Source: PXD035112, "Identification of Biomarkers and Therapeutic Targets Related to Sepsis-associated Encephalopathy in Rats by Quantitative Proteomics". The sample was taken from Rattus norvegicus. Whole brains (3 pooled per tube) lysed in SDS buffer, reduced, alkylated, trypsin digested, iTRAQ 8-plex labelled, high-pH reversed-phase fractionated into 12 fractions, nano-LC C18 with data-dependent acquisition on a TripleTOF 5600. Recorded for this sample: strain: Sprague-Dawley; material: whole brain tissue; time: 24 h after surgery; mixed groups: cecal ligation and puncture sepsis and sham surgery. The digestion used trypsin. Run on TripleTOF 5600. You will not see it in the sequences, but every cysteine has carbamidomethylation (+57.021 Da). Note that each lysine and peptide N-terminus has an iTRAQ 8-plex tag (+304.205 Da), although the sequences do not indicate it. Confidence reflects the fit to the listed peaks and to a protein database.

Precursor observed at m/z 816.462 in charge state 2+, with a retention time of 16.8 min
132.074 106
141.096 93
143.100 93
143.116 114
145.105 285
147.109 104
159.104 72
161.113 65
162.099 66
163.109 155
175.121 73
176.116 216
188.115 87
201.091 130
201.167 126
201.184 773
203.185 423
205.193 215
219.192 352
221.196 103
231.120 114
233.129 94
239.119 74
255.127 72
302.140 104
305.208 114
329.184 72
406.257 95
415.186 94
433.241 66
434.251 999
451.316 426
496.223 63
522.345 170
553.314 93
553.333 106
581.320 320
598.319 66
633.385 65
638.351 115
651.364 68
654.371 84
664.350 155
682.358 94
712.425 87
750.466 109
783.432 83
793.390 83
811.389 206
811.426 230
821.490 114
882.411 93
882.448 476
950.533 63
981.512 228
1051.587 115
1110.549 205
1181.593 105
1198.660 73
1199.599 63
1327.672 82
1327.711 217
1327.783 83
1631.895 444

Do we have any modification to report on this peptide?
No.

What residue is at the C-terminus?
That is lysine (K).

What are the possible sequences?
EFTEAVEAK
Certainty: almost certain

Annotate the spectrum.
305.21 -> intact tag, 406.26 -> a1, 434.25 -> b1, 451.32 -> y1, 522.35 -> y2, 553.33 -> a2, 581.32 -> b2, 633.39 -> y3-H2O, 654.37 -> a3, 664.35 -> b3-H2O, 682.36 -> b3, 750.47 -> y4, 793.39 -> b4-H2O, 811.43 -> b4, 821.49 -> y5, 882.45 -> b5, 950.53 -> y6, 981.51 -> b6, 1051.59 -> y7, 1110.55 -> b7, 1181.59 -> b8, 1198.66 -> y8, 1631.90 -> precursor

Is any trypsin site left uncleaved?
Count: 0.